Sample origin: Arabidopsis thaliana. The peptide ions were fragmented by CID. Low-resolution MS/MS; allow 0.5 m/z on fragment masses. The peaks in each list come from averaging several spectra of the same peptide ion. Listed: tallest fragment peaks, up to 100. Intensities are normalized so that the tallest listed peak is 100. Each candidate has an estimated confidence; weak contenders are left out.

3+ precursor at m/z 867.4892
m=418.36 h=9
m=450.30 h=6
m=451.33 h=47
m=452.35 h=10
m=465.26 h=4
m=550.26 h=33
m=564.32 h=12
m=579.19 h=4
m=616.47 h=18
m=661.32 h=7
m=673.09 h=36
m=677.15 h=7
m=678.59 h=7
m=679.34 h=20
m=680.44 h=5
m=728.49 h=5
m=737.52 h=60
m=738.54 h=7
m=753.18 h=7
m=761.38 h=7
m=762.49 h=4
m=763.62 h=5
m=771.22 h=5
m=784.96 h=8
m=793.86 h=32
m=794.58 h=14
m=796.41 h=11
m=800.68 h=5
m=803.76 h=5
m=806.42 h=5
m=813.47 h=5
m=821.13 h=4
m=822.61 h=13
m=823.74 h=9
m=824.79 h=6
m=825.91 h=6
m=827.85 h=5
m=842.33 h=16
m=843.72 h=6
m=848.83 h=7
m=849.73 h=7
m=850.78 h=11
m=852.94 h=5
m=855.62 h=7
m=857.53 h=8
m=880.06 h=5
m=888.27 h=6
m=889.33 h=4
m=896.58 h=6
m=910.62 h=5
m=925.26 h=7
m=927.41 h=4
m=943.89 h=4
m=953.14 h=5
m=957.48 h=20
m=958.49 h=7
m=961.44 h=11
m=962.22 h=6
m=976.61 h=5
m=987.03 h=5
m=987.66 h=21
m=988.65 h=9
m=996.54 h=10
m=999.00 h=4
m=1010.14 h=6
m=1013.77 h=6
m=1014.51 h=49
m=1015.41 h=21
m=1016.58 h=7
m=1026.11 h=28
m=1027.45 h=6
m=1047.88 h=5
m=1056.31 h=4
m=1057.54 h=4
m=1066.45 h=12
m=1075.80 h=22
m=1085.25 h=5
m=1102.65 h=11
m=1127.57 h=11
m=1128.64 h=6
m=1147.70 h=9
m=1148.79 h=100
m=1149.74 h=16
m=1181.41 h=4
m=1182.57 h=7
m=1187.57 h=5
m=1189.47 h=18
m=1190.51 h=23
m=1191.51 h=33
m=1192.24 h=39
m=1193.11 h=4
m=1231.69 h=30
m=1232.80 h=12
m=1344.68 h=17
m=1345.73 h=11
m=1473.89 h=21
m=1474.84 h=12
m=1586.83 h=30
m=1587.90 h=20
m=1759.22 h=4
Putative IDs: {"[+304.2054]-ILTELLDELEIGDYEVK[+304.2054]": "99%"}
Modified residues: an iTRAQ 8-plex tag on the N-terminus and an iTRAQ 8-plex tag on K17
Chemical formula: C104[13C]14H194N24[15N]2O38
Calculated mass: 2599.4458 Da
Intensity explained: 57%
Source protein: Histidine--tRNA ligase, cytoplasmic (At3g02760, F4IYF8)
Position in protein: 582-598
Assigned peaks: 418.36 is b1+ | 451.33 is y1+ | 452.35 is y1+ isotope | 550.26 is y2+ | 564.32 is y7++ | 616.47 is b8++ | 661.32 is y3-H2O+ | 673.09 is b9++ | 679.34 is y3+ | 680.44 is y3+ isotope | 737.52 is b10++ | 761.38 is b4+ | 762.49 is b4+ isotope | 784.96 is b11-H2O++ | 793.86 is b11++ | 822.61 is b12++ | 842.33 is y4+ | 880.06 is b13++ | 957.48 is y5+ | 958.49 is y5+ isotope | 961.44 is b14++ | 987.66 is b6+ | 988.65 is b6+ isotope | 996.54 is y6-H2O+ | 1014.51 is y6+ | 1015.41 is y6+ isotope | 1026.11 is b15++ | 1066.45 is b16-H2O++ | 1075.80 is b16++ | 1102.65 is b7+ | 1127.57 is y7+ | 1128.64 is y7+ isotope | 1231.69 is b8+ | 1232.80 is b8+ isotope | 1344.68 is b9+ | 1345.73 is b9+ isotope | 1473.89 is b10+ | 1474.84 is b10+ isotope | 1586.83 is b11+ | 1587.90 is b11+ isotope